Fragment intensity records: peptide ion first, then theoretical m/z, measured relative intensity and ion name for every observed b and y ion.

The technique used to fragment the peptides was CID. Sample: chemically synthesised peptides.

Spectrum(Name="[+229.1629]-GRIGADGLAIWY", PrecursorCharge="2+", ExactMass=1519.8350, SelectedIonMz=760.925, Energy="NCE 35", productMz=[577.348, 799.462, 520.806, 400.235, 670.388, 1153.689, 1040.605, 485.288, 368.160, 969.568, 428.746, 613.398, 722.387, 443.293, 684.435, 856.484, 481.245, 556.377, 1339.768], I=[100, 71, 64, 61, 60, 50, 25, 12, 11, 7, 5, 5, 5, 2, 2, 2, 1, 1, 1], assignment=["b10^2", "b6", "b9^2", "b6^2", "b11^2", "b10", "b9", "b8^2", "y2", "b8", "b7^2", "b4", "y6", "b2", "b5", "b7", "y3", "b3", "b11"])

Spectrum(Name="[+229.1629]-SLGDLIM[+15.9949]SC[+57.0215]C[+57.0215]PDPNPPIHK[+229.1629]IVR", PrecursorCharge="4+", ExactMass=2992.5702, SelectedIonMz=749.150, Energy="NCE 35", productMz=[700.440, 806.480, 722.699, 828.503, 886.496, 1010.027, 715.419, 467.296, 594.893, 591.333, 966.511, 1083.545, 673.687, 975.538, 537.989, 602.335, 396.931, 644.676, 940.493, 505.638, 798.088, 869.776, 1062.570, 1594.711, 372.768, 441.298, 546.366, 651.914, 757.954, 760.393, 893.132, 1222.601, 1382.632], I=[100, 76, 59, 53, 47, 38, 35, 32, 24, 18, 18, 18, 15, 15, 12, 12, 9, 9, 9, 6, 6, 6, 6, 6, 3, 3, 3, 3, 3, 3, 3, 3, 3], assignment=["y10^2", "y12^2", "y16^3", "b6", "y13^2", "y15^2", "b5", "y10^3", "y8^2", "y13^3", "y14^2", "y16^2", "y15^3", "b7", "y12^3", "b4", "y8^3", "y14^3", "b21^3", "y11^3", "y18^3", "b19^3", "b8", "b12", "y4^2", "y5^2", "y7^2", "y9^2", "y11^2", "y17^3", "y21^3", "b9", "b10"])

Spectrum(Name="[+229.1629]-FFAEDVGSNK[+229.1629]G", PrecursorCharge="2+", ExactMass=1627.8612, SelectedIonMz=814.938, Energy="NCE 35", productMz=[839.414, 790.462, 691.394, 777.422, 905.489, 377.239, 524.307, 724.387, 1105.569, 1252.637, 938.482, 595.344, 1034.532, 634.372, 433.297, 547.340, 995.504, 626.822, 1082.536, 1196.578], I=[100, 86, 48, 36, 30, 25, 25, 25, 23, 23, 20, 16, 16, 11, 9, 9, 9, 5, 5, 5], assignment=["b5", "y6", "y5", "b10^2", "y7", "b1", "b2", "b4", "y9", "y10", "b6", "b3", "y8", "y4", "y2", "y3", "b7", "y10^2", "b8", "b9"])

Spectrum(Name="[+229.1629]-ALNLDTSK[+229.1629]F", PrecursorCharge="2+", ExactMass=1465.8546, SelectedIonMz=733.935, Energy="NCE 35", productMz=[711.424, 756.445, 651.395, 1053.578, 826.451, 528.334, 301.207, 1166.662, 939.535, 414.291, 641.418, 610.376, 523.344, 857.493, 944.525, 527.293], I=[100, 92, 42, 31, 26, 25, 22, 21, 19, 17, 17, 12, 10, 7, 6, 1], assignment=["y4", "b5", "b8^2", "y7", "y5", "b3", "b1", "y8", "y6", "b2", "b4", "y3", "y2", "b6", "b7", "y7^2"])